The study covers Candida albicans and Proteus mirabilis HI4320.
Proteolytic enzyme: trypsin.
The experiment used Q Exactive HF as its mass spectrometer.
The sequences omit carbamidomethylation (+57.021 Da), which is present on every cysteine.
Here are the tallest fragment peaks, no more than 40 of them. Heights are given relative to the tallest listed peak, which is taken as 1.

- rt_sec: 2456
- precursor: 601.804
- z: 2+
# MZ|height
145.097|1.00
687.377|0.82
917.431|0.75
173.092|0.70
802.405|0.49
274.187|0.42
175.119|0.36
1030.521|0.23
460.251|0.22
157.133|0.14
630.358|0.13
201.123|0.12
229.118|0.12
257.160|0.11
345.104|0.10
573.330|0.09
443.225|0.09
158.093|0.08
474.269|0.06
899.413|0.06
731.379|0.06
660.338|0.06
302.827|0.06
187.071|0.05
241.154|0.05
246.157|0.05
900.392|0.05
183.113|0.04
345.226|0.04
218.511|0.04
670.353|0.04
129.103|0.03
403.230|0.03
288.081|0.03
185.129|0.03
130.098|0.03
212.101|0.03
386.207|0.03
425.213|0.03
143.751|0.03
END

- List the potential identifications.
  TAIDDGGIGEVR
Estimated confidence: high

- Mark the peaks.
  145.097 is a2, 157.133 is internal AI-CO, 158.093 is y1-NH3, 173.092 is b2, 175.119 is y1, 185.129 is internal AI, 187.071 is internal GE, 201.123 is internal ID-CO, 229.118 is internal ID, 257.160 is y2-NH3, 274.187 is y2, 288.081 is internal DDG, 345.104 is internal DDGG, 386.207 is y3-NH3, 403.230 is y3, 443.225 is y4-NH3, 460.251 is y4, 573.330 is y5, 630.358 is y6, 670.353 is y7-NH3, 687.377 is y7, 802.405 is y8, 899.413 is y9-H2O, 917.431 is y9, 1030.521 is y10

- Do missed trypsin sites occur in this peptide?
  No site was missed.

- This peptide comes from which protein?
  Thioredoxin peroxidase (ahpC, B4EU10, Proteus mirabilis), residues 88 to 99.

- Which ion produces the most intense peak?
  At m/z 145.097: a2, corresponding to the first 2 residues (TA), charge 1+, minus CO.